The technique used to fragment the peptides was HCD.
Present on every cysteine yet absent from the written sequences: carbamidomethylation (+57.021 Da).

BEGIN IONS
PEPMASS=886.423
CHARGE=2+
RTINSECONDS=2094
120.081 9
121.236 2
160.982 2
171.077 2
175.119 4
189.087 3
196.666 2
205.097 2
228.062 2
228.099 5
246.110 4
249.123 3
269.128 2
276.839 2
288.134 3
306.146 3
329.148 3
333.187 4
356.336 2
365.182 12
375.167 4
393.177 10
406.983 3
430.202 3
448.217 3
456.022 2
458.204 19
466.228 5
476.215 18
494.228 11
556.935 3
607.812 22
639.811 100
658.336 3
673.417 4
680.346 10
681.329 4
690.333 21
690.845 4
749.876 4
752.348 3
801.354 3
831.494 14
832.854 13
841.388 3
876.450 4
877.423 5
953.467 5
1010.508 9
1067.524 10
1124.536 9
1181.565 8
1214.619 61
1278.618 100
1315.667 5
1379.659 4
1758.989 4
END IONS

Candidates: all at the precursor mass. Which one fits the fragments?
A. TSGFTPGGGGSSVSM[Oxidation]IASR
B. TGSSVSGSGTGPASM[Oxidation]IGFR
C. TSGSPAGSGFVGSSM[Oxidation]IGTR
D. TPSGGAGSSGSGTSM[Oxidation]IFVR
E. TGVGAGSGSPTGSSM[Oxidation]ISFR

Answer: A
The b and y ion matches total 16 for A, 2 for B, 5 for C, 1 for D and 1 for E.

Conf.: very high, 99%
Assigned peaks: 175.119 -> y1 +R; 333.187 -> y3 +AS; 680.346 -> y6 +SM[Oxidation]I; 953.467 -> y9 +SSV; 1010.508 -> y10 +G; 1067.524 -> y11 +G; 1124.536 -> y12 +G; 1181.565 -> y13 +G; 1278.618 -> y14 +P; 639.811 -> y14(2+); 1379.659 -> y15 +T; 690.333 -> y15(2+); 189.087 -> b2 +TS; 246.110 -> b3 +G; 393.177 -> b4 +F; 494.228 -> b5 +T; 1214.619 -> y14-64; 607.812 -> y14-64(2+); 1315.667 -> y15-64; 658.336 -> y15-64(2+); 681.329 -> y15-18(2+); 171.077 -> b2-18; 228.099 -> b3-18; 375.167 -> b4-18; 476.215 -> b5-18; 801.354 -> b10-18; 365.182 -> a4; 466.228 -> a5; 877.423 -> prec-18(2+); 205.097 -> int(GF); 249.123 -> int(FT); 288.134 -> int(GFT-18); 306.146 -> int(GFT); 120.081 -> imm F